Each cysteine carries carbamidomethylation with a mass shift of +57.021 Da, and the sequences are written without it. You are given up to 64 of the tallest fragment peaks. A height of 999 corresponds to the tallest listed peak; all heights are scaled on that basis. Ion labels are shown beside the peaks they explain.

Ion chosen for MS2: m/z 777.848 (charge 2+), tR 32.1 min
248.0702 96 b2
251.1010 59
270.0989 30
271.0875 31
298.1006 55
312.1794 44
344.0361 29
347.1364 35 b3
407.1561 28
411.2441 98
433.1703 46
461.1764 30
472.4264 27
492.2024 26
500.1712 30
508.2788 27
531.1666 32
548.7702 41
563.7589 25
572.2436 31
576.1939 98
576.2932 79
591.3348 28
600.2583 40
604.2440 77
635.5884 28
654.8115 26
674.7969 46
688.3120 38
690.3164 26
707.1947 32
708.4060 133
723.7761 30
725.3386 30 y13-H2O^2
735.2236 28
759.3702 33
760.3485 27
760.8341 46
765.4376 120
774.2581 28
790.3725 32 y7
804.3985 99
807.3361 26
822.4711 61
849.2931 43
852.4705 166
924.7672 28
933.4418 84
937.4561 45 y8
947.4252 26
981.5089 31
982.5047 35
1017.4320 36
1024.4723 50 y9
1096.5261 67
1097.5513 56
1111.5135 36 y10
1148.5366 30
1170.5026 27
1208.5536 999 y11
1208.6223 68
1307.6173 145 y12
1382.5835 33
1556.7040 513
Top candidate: SCVPSSFAQEESAR (0.90)
Mods: only the fixed ones
Matched intensity: 32%
Bonds covered: 6 of 13
Source protein: Protein FAM83B (FAM83B, Q5T0W9)
Location: 280-293
Organism: Homo sapiens
Stretches of unproven order: S1-C2, A8-R14

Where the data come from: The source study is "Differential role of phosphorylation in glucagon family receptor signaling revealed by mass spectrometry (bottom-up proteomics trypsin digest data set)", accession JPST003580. The specimen is from Homo sapiens. Experimental condition: strain: FreeStyle 293-F; material: cells; treatment: vehicle (DMSO); time: 10 min. The digesting enzyme was trypsin.